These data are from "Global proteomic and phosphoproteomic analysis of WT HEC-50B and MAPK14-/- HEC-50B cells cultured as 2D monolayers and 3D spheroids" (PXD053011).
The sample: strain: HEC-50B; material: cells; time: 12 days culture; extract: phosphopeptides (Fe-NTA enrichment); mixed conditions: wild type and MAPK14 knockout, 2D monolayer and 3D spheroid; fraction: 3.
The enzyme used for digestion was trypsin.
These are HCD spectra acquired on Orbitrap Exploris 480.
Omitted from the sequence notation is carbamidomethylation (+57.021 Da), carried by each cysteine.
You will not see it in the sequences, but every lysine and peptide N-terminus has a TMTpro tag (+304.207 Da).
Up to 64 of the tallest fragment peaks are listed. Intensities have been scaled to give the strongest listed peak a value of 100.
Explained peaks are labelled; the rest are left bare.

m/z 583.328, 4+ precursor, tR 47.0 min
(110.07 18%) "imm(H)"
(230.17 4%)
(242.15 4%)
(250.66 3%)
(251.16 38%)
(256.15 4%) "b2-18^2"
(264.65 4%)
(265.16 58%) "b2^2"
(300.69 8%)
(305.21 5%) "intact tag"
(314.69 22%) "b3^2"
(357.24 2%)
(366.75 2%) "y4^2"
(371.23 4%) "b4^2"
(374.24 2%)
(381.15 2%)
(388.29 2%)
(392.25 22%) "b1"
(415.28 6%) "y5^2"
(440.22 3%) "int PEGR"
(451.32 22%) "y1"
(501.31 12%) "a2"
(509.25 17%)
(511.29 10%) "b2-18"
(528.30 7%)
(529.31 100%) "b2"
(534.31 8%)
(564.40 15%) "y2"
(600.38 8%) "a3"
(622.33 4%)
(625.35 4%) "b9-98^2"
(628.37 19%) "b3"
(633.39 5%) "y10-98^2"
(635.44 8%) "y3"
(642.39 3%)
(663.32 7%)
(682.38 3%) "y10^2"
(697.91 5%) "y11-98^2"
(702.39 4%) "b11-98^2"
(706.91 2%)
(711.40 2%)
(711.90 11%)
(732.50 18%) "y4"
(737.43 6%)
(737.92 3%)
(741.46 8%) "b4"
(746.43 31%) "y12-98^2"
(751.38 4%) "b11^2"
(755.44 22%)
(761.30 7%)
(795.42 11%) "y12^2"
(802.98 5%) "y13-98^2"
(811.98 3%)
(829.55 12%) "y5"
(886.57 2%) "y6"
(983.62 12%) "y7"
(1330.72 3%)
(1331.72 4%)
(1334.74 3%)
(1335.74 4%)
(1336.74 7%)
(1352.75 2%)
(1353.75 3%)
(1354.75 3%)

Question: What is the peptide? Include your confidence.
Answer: SHVLPEGRS(+79.97)PGPPALK (0.99)

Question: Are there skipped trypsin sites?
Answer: n = 1; after R8.